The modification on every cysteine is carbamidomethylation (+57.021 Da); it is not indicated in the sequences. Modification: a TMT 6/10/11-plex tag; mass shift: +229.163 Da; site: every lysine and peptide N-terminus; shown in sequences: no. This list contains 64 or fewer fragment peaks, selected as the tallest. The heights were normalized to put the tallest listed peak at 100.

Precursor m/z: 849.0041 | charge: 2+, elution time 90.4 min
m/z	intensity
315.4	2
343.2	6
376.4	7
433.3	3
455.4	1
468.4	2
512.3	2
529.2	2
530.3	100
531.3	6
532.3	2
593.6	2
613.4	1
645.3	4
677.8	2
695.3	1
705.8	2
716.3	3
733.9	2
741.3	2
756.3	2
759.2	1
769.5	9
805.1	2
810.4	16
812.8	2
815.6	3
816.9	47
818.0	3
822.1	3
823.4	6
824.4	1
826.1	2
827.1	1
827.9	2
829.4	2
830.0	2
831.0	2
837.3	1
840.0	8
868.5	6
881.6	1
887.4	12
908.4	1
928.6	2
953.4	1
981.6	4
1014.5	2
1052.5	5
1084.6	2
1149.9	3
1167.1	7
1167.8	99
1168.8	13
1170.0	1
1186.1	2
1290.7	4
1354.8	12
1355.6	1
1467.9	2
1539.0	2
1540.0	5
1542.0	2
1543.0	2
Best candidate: GPAGTGVVLADPGK
Confidence in the match: near certain, 99%
Modifications: only the fixed ones
From protein: GTP-binding protein (PAPYR_4353, A0ABQ8UQJ9)
Protein positions: 192-205
Taxon: Paratrimastix pyriformis
Measured neutral mass: 1695.994 Da
Ions assigned: 376.4 y1; 433.3 y2; 530.3 y3; 645.3 y4; 716.3 y5; 928.6 y7; 1084.6 y9; 705.8 y13 2+; 769.5 b7; 868.5 b8; 981.6 b9; 1052.5 b10; 1167.8 b11; 840.0 p-H2O 2+; 531.3 y3 M+1; 1168.8 b11 M+1

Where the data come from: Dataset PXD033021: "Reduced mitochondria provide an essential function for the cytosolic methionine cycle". The analysed material came from Paratrimastix pyriformis. Conditions of this sample: material: cells; tmt channels: differential centrifugation subcellular fractions (LOPIT). Digest: trypsin. Setup: Orbitrap Fusion, CID. Fragments were measured at unit resolution, so match them within 0.5 m/z.